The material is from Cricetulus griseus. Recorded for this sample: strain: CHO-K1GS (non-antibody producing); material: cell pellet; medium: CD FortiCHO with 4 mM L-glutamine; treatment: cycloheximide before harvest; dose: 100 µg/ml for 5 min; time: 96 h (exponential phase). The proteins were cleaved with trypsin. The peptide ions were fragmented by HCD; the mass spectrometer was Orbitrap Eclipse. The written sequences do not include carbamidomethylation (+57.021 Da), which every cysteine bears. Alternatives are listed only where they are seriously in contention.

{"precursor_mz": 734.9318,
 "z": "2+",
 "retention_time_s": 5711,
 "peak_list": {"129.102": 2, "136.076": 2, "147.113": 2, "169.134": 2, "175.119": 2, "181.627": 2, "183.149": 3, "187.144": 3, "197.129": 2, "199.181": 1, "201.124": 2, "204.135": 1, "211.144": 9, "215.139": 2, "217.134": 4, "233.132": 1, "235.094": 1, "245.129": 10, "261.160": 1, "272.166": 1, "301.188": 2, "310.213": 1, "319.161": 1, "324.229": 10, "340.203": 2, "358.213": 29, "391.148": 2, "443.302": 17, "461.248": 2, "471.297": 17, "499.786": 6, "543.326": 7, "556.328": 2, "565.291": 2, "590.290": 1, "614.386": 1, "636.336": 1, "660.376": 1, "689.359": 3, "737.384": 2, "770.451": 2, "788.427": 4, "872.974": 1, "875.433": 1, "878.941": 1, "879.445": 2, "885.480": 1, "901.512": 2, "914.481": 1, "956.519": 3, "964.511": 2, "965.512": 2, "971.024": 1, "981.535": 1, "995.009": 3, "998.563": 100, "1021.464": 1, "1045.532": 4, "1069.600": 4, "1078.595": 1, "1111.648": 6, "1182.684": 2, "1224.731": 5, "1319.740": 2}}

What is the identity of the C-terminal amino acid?
Arginine, written R.

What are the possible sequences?
1. FPLIPIVVEQTGR [near certain, 99%]

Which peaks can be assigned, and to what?
175.119 is y1 | 183.149 is int(PL-CO) | 211.144 is int(PL) | 217.134 is a2 | 245.129 is b2 | 310.213 is int(PIV) | 324.229 is int(PLI) | 340.203 is b3-H2O | 358.213 is b3 | 443.302 is a4 | 461.248 is y4 | 471.297 is b4 | 499.786 is y9(2+) | 556.328 is y10(2+) | 590.290 is y5 | 689.359 is y6 | 788.427 is y7 | 901.512 is y8 | 981.535 is y9-NH3 | 998.563 is y9 | 1111.648 is y10 | 1224.731 is y11

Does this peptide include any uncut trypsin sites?
Count: 0.

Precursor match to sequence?
Since the calculated m/z is 734.9298, the error works out to +2.8 ppm.

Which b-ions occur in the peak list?
b2, b3 and b4.

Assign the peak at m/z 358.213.
The peak at m/z 358.213 is the ion b3, which here means the first 3 residues (FPL), charge 1+.